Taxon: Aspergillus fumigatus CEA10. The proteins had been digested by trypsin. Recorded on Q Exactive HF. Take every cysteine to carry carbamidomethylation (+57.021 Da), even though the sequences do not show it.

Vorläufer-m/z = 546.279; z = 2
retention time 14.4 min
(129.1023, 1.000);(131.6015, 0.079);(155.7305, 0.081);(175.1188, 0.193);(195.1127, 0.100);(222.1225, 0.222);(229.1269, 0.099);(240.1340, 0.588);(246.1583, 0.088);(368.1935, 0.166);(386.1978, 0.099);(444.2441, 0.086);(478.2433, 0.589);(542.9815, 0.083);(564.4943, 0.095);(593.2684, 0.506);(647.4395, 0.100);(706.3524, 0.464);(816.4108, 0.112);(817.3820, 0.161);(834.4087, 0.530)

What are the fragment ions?
175.1188 [y1 +R], 246.1583 [y2 +A], 478.2433 [y4 +TM], 593.2684 [y5 +D], 706.3524 [y6 +L], 834.4087 [y7 +Q], 386.1978 [b3 +EKQ], 229.1269 [y2-NH3], 816.4108 [y7-H2O], 817.3820 [y7-NH3], 240.1340 [b2-H2O], 368.1935 [b3-H2O]

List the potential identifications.
1) EKQLDTMAR: 99%

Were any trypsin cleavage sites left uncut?
Total missed: 1 (after K2).

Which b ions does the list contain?
b3.

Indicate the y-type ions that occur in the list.
y1, y2, y4, y5, y6 and y7.

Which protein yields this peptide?
Acetyl-CoA carboxylase (CUT6, A0A9P8NP38), residues 2069 to 2077.